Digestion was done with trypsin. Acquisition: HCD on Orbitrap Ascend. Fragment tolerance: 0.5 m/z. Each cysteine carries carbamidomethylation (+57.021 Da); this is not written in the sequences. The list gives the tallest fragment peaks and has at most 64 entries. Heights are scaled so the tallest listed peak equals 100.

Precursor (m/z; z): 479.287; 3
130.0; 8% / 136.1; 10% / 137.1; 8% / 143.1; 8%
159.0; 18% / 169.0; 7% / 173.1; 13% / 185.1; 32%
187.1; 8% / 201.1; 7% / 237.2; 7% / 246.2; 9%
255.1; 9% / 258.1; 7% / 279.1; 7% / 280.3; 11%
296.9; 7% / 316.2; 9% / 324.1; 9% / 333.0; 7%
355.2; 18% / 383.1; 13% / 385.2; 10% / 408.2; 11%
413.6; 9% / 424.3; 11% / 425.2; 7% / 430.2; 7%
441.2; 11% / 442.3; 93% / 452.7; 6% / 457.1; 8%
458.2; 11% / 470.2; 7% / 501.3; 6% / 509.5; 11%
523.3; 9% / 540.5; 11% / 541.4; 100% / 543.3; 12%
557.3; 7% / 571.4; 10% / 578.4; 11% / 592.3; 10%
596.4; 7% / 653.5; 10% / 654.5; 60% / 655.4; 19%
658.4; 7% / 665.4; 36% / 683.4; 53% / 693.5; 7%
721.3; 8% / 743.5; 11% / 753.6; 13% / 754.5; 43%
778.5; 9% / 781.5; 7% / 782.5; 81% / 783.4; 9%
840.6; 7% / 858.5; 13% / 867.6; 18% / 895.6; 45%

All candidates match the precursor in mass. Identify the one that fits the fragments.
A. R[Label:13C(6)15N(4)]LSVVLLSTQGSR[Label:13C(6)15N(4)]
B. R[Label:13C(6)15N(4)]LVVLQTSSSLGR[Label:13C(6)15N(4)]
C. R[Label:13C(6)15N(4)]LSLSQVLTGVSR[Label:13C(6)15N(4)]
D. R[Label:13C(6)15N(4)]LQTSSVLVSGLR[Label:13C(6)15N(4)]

D = R[Label:13C(6)15N(4)]LQTSSVLVSGLR[Label:13C(6)15N(4)]. Looking at matched b and y ions, we get 4 for A, 6 for B, 3 for C and 16 for D.

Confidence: confident
Fragment matches:
mz,ion
541.4,y5
442.3,y4
782.5,b7
654.5,y6
683.4,b6
895.6,b8
665.4,b6-H2O
185.1,y1
655.4,y6 13C
355.2,y3
753.6,y7
509.5,b4
578.4,b5-H2O
280.3,b2 or y2-H2O
408.2,b3
783.4,b7 13C
523.3,y5-H2O
840.6,y8
596.4,b5